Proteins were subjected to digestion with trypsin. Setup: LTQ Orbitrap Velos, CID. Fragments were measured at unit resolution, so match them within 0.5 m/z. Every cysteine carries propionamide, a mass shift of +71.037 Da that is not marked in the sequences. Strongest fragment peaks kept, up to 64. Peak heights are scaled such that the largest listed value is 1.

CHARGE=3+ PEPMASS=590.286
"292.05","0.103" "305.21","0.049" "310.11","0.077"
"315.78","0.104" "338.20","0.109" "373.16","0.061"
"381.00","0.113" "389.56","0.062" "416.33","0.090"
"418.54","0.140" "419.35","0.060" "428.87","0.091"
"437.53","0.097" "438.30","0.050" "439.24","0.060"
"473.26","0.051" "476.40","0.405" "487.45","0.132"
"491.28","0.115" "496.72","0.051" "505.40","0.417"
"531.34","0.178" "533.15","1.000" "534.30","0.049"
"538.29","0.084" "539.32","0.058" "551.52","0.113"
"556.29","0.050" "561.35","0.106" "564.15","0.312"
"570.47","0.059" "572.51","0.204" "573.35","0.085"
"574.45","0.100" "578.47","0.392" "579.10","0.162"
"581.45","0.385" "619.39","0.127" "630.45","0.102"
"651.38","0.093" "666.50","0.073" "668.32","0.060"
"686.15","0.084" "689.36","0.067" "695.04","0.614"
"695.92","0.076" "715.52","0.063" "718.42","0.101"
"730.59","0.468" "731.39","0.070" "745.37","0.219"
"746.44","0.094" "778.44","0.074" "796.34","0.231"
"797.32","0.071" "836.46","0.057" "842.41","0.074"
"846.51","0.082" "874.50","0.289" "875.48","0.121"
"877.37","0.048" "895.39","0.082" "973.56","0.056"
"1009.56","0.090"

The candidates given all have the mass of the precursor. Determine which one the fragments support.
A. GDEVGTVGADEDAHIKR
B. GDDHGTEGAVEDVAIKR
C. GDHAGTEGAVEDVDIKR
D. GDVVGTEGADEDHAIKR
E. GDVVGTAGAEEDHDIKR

C - GDHAGTEGAVEDVDIKR.

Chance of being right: 99%
What each peak is: b3-H2O = 292.05, b3 = 310.11, y5++ = 315.78, y3 = 416.33, y8++ or y14+++ = 487.45, y4 = 531.34, y15+++ = 533.15, y10++ = 551.52, b12-H2O++ = 561.35, b12++ = 570.47, y5 = 630.45, y12++ = 666.50, y13++ = 695.04, y14++ = 730.59, y6 = 745.37, y6 M+1 = 746.44, b9 = 796.34, b9 M+1 = 797.32, y7 = 874.50, y7 M+1 = 875.48, b10-H2O = 877.37, b10 = 895.39, y8 = 973.56